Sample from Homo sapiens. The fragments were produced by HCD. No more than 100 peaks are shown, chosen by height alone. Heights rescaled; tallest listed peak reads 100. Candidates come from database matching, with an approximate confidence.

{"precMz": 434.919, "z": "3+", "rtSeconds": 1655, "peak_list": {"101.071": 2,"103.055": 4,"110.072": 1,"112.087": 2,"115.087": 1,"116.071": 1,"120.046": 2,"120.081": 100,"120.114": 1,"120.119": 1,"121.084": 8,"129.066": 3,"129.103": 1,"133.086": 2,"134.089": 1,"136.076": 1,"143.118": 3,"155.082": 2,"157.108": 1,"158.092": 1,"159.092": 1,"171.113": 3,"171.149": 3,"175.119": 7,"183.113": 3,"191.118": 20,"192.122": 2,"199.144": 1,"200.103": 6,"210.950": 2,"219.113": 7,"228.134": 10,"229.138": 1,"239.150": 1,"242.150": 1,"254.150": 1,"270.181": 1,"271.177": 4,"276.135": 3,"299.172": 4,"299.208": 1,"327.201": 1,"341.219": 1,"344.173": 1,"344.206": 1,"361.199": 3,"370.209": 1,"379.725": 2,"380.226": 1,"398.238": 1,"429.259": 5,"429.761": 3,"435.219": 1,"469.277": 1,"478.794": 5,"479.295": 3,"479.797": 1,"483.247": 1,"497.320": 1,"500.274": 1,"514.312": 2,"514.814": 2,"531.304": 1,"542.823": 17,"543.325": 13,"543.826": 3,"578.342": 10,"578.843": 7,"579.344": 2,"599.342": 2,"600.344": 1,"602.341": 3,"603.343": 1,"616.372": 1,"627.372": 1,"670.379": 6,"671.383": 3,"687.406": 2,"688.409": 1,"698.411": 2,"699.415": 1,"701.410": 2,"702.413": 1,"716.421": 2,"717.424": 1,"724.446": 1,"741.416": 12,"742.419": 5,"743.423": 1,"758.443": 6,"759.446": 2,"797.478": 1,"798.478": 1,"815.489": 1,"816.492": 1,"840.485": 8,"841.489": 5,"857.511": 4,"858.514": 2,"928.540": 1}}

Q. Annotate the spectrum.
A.
  101.071 int AG-CO
  112.087 imm(R-NH3)
  120.081 imm(F)
  121.084 imm(F) 13C
  129.066 int AG
  143.118 int AV-CO
  157.108 y1-H2O
  158.092 y1-NH3
  159.092 imm(W)
  171.113 int AV
  171.149 int VV-CO
  175.119 y1
  191.118 a2
  192.122 a2 13C
  199.144 int VV
  200.103 int AGA
  219.113 b2
  228.134 int GAV
  229.138 int GAV 13C
  242.150 int VAA
  270.181 int AVV
  276.135 b3
  299.172 int AGAV
  327.201 int GAVV
  341.219 int AVVA
  344.173 y2-NH3
  344.206 y5^2+
  361.199 y2
  379.725 y6^2+
  380.226 y6^2+ 13C
  429.259 y7^2+
  429.761 y7^2+ 13C
  478.794 y8^2+
  479.295 y8^2+ 13C
  479.797 y8^2+ 13C2
  500.274 y3-NH3
  514.312 y9^2+
  514.814 y9^2+ 13C
  542.823 y10^2+
  543.325 y10^2+ 13C
  543.826 y10^2+ 13C2
  578.342 y11^2+
  578.843 y11^2+ 13C
  579.344 y11^2+ 13C2
  599.342 y4-NH3
  600.344 y4-NH3 13C
  616.372 y4
  670.379 y5-NH3
  671.383 y5-NH3 13C
  687.406 y5
  688.409 y5 13C
  741.416 y6-NH3
  742.419 y6-NH3 13C
  743.423 y6-NH3 13C2
  758.443 y6
  759.446 y6 13C
  840.485 y7-NH3
  841.489 y7-NH3 13C
  857.511 y7
  858.514 y7 13C

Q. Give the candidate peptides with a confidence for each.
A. FAGAVVAAVRWR (99%)